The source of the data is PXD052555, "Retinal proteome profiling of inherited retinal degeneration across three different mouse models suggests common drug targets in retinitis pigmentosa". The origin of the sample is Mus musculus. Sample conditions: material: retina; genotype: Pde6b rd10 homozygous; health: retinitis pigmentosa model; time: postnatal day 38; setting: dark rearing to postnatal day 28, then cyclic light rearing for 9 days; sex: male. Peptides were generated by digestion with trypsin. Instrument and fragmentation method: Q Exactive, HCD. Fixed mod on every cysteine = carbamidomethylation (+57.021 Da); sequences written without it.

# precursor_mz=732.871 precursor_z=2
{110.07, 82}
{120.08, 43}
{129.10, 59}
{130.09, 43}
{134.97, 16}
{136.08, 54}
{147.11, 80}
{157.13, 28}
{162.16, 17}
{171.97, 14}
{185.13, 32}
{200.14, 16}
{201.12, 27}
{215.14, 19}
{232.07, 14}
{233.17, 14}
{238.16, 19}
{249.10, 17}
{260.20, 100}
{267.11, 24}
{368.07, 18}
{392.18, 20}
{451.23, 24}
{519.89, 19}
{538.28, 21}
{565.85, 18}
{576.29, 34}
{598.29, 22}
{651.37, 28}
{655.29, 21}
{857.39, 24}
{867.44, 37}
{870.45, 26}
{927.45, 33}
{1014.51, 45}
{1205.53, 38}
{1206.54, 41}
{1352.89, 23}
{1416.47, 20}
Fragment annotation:
147.11: y1
260.20: y2
538.28: y4
651.37: y5
867.44: y7
1014.51: y8
576.29: y9++
185.13: b2
451.23: b4
598.29: b5
927.45: b8
1205.53: b10
129.10: y1-H2O
130.09: y1-NH3
157.13: a2
249.10: int EH-H2O
267.11: int EH
110.07: H immonium
120.08: F immonium
136.08: Y immonium
Proposed peptide: ALEHFTDLYDIK
Confidence: 99%
Formula: C68H101N15O21 | Explained intensity: 69% | Bonds covered: 8 of 11 | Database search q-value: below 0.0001 | Order not shown by the fragments: A1-L2, T6-D7, Y9-D10